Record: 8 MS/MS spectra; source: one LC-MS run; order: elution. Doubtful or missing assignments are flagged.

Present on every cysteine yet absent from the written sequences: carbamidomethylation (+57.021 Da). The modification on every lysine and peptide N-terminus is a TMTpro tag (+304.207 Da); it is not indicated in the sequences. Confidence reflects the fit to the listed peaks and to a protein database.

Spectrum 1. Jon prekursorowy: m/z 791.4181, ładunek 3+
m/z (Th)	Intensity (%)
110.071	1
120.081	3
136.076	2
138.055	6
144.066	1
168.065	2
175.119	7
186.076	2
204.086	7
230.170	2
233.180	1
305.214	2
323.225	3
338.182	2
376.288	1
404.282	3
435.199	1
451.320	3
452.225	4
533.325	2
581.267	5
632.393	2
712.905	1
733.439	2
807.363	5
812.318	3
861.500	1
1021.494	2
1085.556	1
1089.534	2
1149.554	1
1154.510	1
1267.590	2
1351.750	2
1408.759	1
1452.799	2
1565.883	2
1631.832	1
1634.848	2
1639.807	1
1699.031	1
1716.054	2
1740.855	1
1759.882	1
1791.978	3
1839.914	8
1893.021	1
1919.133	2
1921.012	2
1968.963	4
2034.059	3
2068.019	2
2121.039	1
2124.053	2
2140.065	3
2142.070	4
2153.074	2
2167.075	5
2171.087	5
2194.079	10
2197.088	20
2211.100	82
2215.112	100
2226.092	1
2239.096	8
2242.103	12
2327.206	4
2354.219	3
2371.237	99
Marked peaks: nothing assigned
Suggested sequence: unknown
Measured neutral mass: 2371.232 Da

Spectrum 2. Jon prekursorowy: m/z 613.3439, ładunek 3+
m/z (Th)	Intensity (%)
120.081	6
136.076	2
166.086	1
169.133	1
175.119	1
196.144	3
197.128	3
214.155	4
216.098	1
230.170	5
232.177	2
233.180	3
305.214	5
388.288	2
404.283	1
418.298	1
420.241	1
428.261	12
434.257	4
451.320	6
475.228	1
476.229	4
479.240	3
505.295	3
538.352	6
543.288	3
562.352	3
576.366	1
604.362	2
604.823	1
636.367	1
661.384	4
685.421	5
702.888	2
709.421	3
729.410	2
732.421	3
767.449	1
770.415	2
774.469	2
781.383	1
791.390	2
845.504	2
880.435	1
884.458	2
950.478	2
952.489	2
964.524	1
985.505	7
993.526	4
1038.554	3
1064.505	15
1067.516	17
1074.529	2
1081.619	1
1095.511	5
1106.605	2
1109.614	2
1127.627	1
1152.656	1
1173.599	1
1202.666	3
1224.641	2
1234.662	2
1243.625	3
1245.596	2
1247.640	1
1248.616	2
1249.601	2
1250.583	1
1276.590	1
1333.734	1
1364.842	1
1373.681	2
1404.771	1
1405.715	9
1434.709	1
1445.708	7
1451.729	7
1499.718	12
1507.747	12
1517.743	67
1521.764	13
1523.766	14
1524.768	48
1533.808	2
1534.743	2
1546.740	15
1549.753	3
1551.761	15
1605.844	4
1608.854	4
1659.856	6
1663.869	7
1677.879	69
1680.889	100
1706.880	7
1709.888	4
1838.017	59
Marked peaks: 451.320 [y1 +K] | 729.410 [y3 +DY] | 880.435 [y4 +E(na)] | 993.526 [y5 +L] | 1106.605 [y6 +L] | 1234.662 [y7 +Q] | 1333.734 [y8 +V] | 1404.771 [y9 +A] | 702.888 [y9++] | 434.257 [b1 +E] | 505.295 [b2 +A] | 604.362 [b3 +V] | 732.421 [b4 +Q] | 845.504 [b5 +L] | 1109.614 [b7 +LE(na)] | 1224.641 [b8 +D] | 576.366 [a3] | 1081.619 [a7] | 1838.017 [prec] | 136.076 [Y immonium] | 305.214 [whole tag]
Suggested sequence: EAVQLLEDYK with a sodium ion in place of a proton (+21.982 Da); the site is not settled
Probability correct: 0.40
Other candidates: none of these [0.60]
Measured neutral mass: 1837.010 Da

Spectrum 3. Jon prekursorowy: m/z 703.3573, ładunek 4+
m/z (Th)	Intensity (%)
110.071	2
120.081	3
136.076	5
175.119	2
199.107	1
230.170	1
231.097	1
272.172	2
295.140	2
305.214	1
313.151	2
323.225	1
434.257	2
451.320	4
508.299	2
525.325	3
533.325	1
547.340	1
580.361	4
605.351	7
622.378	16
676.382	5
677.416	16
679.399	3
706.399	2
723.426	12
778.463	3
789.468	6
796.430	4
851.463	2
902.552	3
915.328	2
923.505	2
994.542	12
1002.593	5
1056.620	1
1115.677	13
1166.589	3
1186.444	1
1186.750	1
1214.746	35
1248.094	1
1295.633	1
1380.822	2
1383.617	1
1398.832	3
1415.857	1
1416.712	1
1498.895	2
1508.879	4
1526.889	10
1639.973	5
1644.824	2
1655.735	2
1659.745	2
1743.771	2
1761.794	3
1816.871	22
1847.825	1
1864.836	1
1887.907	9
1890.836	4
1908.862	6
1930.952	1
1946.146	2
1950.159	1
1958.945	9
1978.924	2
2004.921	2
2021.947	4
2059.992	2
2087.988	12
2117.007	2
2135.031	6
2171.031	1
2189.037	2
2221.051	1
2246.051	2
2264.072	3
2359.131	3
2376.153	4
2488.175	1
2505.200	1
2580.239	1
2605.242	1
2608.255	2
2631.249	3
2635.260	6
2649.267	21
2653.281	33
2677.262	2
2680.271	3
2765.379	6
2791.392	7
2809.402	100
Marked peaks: nothing assigned
Suggested sequence: unassigned
Measured neutral mass: 2809.400 Da

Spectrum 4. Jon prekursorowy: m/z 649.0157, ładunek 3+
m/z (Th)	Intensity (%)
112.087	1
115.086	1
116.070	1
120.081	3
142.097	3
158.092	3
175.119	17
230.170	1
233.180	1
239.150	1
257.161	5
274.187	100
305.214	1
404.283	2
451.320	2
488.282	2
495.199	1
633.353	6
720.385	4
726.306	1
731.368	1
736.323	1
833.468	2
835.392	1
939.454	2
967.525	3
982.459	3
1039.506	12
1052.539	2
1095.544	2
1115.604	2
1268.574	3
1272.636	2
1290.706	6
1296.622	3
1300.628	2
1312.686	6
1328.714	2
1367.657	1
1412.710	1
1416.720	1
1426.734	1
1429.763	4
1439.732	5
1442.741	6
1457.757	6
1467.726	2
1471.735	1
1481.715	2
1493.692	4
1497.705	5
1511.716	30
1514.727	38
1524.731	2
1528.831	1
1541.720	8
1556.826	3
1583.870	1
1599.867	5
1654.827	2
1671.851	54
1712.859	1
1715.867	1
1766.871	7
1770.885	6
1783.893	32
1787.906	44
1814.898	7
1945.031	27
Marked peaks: nothing assigned
Suggested sequence: unknown
Measured neutral mass: 1944.025 Da

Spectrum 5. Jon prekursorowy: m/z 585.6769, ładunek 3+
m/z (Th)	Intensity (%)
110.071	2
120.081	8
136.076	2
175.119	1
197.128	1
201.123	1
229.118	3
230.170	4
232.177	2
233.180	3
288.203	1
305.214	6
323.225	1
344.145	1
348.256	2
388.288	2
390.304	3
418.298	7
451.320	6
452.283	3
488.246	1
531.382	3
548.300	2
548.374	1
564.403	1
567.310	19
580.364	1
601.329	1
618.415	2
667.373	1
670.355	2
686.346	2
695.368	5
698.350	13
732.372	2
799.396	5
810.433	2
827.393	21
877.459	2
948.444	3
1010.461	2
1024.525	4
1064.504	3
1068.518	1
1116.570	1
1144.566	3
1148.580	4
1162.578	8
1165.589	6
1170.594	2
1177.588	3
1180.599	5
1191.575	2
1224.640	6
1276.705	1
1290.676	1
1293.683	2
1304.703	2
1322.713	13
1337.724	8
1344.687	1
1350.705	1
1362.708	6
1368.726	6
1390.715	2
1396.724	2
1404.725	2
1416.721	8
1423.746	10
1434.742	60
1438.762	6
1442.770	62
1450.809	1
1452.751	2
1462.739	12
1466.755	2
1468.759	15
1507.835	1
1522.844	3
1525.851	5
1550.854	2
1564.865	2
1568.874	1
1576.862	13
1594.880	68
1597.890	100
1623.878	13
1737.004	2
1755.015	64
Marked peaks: 451.320 [y1 +K] | 877.459 [y5] | 1024.525 [y6 +F] | 1224.640 [y8 +SI] | 1337.724 [y9 +I] | 418.298 [b1 +I] | 531.382 [b2 +I] | 618.415 [b3 +S] | 1304.703 [b9] | 390.304 [a1] | 1276.705 [a9] | 1755.015 [prec] | 120.081 [F immonium] | 305.214 [whole tag]
Suggested sequence: IISIFSSTEK, carrying a sodium ion in place of a proton (+21.982 Da) at an undetermined site
Probability correct: 0.40
Other candidates: none of these [0.60]
Measured neutral mass: 1754.009 Da

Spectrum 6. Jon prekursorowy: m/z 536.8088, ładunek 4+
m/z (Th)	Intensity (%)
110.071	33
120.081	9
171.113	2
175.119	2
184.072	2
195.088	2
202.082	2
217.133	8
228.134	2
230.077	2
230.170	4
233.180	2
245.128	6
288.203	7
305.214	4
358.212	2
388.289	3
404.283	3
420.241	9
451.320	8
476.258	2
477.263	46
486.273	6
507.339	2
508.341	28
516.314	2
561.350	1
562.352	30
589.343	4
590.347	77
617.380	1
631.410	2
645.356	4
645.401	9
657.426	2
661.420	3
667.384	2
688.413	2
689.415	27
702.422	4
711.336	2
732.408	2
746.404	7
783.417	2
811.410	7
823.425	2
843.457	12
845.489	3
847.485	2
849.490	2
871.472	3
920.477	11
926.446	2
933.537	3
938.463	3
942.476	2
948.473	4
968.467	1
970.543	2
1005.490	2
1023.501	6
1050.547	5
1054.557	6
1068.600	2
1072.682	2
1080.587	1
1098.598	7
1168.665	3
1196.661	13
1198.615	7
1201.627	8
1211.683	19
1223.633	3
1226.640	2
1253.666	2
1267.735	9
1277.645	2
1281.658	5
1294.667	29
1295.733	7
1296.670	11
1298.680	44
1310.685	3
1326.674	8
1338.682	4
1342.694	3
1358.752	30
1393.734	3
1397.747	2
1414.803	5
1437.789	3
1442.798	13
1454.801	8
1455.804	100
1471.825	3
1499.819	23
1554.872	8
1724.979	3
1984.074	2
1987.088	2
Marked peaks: nothing assigned
Suggested sequence: no reliable match
Measured neutral mass: 2143.206 Da

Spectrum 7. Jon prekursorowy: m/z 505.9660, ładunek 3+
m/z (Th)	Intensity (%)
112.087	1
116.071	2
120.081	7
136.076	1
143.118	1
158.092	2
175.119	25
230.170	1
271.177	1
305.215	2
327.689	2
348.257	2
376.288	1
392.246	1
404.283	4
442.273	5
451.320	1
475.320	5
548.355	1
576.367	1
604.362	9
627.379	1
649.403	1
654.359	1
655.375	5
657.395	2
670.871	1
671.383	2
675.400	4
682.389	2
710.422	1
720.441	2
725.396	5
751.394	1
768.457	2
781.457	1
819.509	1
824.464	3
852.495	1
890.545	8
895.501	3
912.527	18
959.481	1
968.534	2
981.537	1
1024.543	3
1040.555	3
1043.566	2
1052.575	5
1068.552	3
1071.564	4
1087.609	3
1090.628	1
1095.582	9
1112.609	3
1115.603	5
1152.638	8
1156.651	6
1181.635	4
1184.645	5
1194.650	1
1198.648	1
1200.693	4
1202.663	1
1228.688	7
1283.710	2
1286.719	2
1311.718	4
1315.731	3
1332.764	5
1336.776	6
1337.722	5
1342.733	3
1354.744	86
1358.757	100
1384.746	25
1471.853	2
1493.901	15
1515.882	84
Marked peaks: 175.119 [y1 +R] | 548.355 [y4 +FLI] | 649.403 [y5 +T] | 720.441 [y6 +A] | 819.509 [y7 +V] | 890.545 [y8 +A] | 1112.609 [y10 +AE(na)] | 404.283 [b1 +V] | 475.320 [b2 +A] | 968.534 [b7] | 1115.603 [b8 +F] | 1228.688 [b9 +L] | 158.092 [y1-NH3] | 271.177 [y2-NH3] | 1024.543 [y9-NH3] | 1095.582 [y10-NH3] | 376.288 [a1] | 1087.609 [a8] | 1200.693 [a9] | 1515.882 [prec] | 112.087 [R-NH3 immonium] | 120.081 [F immonium] | 305.215 [whole tag]
Suggested sequence: VAEAVATFLIR and a sodium ion in place of a proton (+21.982 Da), position not fixed by the fragments
Probability correct: 0.90
Other candidates: n/a
Measured neutral mass: 1514.876 Da

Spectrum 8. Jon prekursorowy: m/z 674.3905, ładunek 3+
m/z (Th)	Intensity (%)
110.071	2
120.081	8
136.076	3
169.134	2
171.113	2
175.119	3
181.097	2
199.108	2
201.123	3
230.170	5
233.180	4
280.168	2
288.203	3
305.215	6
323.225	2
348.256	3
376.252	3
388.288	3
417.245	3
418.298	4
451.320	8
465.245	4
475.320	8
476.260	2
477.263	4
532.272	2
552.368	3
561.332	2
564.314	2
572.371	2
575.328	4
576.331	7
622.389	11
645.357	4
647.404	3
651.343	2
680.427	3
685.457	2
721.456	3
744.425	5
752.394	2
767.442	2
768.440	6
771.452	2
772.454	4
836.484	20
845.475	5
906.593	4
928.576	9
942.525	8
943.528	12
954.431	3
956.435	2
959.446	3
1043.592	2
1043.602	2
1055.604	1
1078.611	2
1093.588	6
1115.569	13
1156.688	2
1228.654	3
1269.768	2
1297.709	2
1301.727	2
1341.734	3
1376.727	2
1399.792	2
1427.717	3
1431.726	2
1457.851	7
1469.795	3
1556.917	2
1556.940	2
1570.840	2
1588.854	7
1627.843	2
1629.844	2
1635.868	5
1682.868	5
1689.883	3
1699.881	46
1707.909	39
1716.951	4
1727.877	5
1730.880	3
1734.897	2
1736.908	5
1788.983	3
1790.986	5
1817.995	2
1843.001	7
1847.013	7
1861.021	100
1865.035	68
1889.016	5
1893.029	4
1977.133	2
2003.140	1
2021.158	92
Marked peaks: 451.320 [y1 +K] | 552.368 [y2 +T] | 680.427 [y3 +Q] | 906.593 [y5 +LI] | 1043.602 [y6 +D(na)] | 1156.688 [y7 +L] | 1269.768 [y8 +L] | 1457.851 [y10 +ST] | 1556.917 [y11 +V] | 465.245 [b1 +C] | 564.314 [b2 +V] | 651.343 [b3 +S] | 752.394 [b4 +T] | 1115.569 [b7 +LLD(na)] | 1228.654 [b8 +L] | 1341.734 [b9 +I] | 1469.795 [b10 +Q] | 1570.840 [b11 +T] | 2021.158 [prec] | 305.215 [whole tag]
Suggested sequence: CVSTLLDLIQTK + a sodium ion in place of a proton (+21.982 Da) (site open)
Probability correct: 0.40
Other candidates: none of these [0.60]
Measured neutral mass: 2020.150 Da

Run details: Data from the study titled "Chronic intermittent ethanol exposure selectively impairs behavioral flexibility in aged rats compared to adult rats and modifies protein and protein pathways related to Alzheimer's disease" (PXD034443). Sample origin: Rattus norvegicus. The sample: material: hippocampus; time: aged (70 weeks old at start); tmt mix: ethanol gavage and water gavage rats; fraction: 22. Proteolysis was carried out with trypsin. Source instrument: Q Exactive HF.